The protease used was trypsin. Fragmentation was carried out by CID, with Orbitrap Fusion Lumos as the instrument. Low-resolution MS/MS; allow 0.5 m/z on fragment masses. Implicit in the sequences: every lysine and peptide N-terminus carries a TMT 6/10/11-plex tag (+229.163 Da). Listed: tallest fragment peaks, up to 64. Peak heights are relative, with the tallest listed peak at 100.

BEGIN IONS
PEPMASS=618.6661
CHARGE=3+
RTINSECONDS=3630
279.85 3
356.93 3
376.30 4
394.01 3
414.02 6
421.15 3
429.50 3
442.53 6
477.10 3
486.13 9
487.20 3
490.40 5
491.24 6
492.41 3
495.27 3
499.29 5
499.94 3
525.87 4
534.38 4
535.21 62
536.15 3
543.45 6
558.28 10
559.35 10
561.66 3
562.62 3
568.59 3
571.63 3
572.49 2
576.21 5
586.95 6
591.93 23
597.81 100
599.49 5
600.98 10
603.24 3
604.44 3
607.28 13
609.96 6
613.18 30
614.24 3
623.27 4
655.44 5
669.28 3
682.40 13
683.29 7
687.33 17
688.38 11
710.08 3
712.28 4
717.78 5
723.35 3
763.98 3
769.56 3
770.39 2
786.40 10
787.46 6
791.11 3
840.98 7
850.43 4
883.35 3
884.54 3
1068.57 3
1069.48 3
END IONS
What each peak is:
421.15 → y3 +M(ox)VR
558.28 → y4 +H
687.33 → y5 +E
786.40 → y6 +V
486.13 → y8 2+ +NA
543.45 → y10 2+ +GG
655.44 → b5
769.56 → b7 +GG
1068.57 → b11
535.21 → b11 2+
787.46 → y6 13C
Potential peptides:
1. VIGVGGGGGNAVEHM(ox)VR, probability 0.99
Modified residues: oxidation on M15
Molecular formula: C75[13C]4H133N24[15N]O24S
Share of listed intensity explained: 26%
Residues the ladder does not order: V1-G5, N10-A11, M15-R17